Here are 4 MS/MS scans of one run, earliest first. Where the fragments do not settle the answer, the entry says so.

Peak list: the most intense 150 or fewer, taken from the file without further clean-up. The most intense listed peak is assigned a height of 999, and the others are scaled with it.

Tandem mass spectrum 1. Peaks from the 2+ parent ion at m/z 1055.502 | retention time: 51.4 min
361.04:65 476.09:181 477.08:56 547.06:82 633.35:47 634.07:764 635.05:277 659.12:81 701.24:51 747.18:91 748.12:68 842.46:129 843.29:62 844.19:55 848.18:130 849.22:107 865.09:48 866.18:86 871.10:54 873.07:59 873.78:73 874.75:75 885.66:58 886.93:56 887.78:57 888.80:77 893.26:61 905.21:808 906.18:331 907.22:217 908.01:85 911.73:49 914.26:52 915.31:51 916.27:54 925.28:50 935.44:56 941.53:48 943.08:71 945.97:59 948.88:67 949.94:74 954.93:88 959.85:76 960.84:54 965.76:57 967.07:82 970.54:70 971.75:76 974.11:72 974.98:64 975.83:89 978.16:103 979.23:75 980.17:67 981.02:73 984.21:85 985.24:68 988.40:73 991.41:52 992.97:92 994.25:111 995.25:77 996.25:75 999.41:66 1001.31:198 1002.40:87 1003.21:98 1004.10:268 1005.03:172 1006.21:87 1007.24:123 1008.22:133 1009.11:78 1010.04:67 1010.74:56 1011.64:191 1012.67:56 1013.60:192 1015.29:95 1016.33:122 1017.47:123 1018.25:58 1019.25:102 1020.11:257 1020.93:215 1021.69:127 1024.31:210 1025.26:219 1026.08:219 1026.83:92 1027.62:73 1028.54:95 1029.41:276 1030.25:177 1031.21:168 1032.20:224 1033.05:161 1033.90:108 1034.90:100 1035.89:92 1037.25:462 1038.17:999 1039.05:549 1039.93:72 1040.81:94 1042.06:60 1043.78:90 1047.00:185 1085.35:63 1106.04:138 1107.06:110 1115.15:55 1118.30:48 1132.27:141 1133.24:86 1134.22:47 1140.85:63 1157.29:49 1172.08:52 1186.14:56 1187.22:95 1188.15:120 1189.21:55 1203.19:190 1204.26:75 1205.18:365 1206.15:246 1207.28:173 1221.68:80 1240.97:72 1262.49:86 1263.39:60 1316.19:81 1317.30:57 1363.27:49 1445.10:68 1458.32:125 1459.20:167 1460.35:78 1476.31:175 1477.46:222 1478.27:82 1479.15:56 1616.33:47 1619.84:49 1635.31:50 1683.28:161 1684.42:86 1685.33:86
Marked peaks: 361.04 -> y3, 476.09 -> y4, 547.06 -> y5, 634.07 -> y6, 747.18 -> y7, 848.18 -> y8, 905.21 -> y9, 1132.27 -> y11, 978.16 -> b9, 1205.18 -> b11, 1262.49 -> b12, 477.08 -> y4 M+1, 635.05 -> y6 M+1, 906.18 -> y9 M+1, 979.23 -> b9 M+1, 1133.24 -> y11 M+1, 1206.15 -> b11 M+1, 1263.39 -> b12 M+1
Sequence: M[Oxidation]ISTSEEIAQVGTISAN[Deamidated]GER - strong
Calculated mass: 2108.9896 Da; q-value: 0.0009

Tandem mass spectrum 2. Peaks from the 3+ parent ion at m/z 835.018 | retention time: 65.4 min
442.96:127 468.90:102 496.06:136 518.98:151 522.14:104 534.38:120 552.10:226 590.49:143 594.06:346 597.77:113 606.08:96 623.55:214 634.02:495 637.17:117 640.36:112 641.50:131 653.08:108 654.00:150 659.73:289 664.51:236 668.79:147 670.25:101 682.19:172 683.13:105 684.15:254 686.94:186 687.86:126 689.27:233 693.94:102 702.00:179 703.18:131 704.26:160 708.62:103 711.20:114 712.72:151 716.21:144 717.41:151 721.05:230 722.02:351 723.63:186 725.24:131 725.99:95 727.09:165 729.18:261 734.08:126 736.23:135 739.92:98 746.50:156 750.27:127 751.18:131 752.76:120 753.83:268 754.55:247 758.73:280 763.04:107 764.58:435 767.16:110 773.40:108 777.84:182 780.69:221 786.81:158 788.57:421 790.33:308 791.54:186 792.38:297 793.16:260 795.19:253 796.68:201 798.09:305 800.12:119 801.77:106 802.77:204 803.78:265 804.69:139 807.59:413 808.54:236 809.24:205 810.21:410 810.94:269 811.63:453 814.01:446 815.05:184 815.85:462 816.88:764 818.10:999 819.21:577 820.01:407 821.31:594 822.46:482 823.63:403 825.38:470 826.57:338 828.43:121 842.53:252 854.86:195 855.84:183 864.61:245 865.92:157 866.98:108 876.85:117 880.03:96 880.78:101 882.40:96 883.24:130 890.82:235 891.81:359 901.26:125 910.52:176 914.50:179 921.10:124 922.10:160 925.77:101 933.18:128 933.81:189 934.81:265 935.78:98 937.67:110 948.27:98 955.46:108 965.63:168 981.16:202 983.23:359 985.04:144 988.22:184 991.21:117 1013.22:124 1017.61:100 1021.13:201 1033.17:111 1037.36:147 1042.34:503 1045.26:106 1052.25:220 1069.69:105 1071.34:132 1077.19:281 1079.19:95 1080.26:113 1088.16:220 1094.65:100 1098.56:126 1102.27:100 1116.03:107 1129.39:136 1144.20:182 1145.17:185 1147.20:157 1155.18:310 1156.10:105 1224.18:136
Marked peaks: 634.02 -> y6, 792.38 -> y8, 640.36 -> y13^2, 668.79 -> y14^2, 725.99 -> y15^2, 790.33 -> y16^2, 1088.16 -> y21^2, 811.63 -> b15-H2O^2
Sequence: DLVDIM[Oxidation]YGENGPDFGAASDGDGDR at M+1 - moderate

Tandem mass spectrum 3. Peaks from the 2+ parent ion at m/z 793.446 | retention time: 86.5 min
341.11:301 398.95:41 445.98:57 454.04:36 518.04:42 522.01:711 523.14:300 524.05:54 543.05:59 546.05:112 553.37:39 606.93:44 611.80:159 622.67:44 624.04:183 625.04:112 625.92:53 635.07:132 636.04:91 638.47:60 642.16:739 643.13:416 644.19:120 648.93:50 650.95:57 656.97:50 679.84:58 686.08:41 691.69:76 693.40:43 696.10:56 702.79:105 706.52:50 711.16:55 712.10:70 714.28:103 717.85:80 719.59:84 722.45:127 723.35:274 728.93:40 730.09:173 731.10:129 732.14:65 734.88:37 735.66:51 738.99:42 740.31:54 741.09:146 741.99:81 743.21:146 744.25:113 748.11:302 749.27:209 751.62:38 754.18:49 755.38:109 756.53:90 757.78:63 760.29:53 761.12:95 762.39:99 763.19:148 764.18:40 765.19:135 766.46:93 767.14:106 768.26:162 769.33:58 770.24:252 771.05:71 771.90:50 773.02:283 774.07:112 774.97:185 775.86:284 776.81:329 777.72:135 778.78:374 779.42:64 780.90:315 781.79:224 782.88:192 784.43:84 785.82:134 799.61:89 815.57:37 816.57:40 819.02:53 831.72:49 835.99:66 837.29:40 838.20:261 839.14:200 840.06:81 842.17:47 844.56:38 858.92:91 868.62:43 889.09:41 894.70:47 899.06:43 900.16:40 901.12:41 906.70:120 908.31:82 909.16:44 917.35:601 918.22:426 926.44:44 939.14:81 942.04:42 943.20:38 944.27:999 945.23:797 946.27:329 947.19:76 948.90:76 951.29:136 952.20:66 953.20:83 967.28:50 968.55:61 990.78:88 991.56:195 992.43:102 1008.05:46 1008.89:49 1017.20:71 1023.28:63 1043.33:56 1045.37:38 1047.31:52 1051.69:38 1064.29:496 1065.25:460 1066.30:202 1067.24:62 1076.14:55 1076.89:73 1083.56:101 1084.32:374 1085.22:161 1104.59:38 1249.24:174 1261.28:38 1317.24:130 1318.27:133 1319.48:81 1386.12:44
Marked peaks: no assignments
Sequence: unassigned

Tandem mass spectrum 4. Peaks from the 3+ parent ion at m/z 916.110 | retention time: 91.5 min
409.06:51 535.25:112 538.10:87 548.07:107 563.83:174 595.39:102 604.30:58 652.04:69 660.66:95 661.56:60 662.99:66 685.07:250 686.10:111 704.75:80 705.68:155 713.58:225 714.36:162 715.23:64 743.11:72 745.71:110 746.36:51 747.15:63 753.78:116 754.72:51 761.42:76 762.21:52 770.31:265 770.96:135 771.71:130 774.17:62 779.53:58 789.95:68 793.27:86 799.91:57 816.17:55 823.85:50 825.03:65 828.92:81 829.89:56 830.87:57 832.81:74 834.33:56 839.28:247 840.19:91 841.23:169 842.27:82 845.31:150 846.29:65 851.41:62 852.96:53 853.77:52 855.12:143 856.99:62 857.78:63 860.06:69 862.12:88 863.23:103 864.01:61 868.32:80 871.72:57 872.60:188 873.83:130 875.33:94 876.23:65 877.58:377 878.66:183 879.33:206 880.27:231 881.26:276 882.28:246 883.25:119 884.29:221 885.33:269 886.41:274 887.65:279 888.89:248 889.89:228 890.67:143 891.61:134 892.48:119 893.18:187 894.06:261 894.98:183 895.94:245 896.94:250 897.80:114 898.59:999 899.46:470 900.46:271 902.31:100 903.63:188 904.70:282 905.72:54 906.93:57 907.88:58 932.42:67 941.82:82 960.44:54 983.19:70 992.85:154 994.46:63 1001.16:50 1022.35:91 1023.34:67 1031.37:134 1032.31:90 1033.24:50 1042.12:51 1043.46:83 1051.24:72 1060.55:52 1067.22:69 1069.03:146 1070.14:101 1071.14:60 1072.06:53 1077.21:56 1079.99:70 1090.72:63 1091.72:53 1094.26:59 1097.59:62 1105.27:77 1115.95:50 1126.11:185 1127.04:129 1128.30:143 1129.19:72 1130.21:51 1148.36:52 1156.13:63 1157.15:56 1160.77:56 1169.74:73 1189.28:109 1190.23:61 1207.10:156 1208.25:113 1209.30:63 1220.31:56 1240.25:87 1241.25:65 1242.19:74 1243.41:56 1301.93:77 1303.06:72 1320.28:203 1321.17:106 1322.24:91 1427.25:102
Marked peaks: 538.10 -> y4, 841.23 -> y7, 770.31 -> y13^2, 877.58 -> y15^2, 941.82 -> y16^2, 746.36 -> b7-H2O, 548.07 -> b10^2 or b5, 842.27 -> y7 M+1
Sequence: FSEALDTTKTIIWNGPMGVFEFDK - strong
Calculated mass: 2745.3360 Da; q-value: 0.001

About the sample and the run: Protein digestion was performed with trypsin. Tandem mass spectra were obtained by CID. MS2 resolution: low (0.5 m/z tolerance).